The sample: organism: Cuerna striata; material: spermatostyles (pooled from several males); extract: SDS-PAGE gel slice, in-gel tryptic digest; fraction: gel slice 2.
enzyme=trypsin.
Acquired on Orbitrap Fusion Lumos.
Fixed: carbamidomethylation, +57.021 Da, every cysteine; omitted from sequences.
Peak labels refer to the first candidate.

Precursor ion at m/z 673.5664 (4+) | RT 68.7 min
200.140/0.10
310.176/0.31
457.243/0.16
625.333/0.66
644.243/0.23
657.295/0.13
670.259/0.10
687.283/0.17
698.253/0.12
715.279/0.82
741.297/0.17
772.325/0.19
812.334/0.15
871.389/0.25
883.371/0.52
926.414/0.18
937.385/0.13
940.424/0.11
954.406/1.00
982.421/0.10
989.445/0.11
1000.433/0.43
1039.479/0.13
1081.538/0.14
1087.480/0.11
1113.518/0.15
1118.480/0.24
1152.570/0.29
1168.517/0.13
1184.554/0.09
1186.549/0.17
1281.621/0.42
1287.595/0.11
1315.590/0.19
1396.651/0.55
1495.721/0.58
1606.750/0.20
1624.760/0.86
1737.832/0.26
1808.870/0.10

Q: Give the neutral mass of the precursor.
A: 2690.236 Da, obtained as 4 × (m/z − 1.00728).

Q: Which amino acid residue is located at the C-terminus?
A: That is lysine (K).

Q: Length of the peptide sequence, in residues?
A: The peptide has 24 residues.

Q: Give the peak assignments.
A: y2 +YK (310.176), y3 +F (457.243), y5 +PA (625.333), y9 (1081.538), y10 +A (1152.570), y11 +E (1281.621), y12 +D (1396.651), y13 +V (1495.721), y14 +E (1624.760), y15 +I (1737.832), y16 +A (1808.870), b5 (644.243), b6 +A (715.279), b7 +P (812.334), b8 +A (883.371), b9 +A (954.406), y14-H2O (1606.750), b6-NH3 (698.253), b9-NH3 (937.385), a6 (687.283), a9 (926.414)

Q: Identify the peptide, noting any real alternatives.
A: YDNHNAPAAIEVDEAANRDPAFYK (0.99)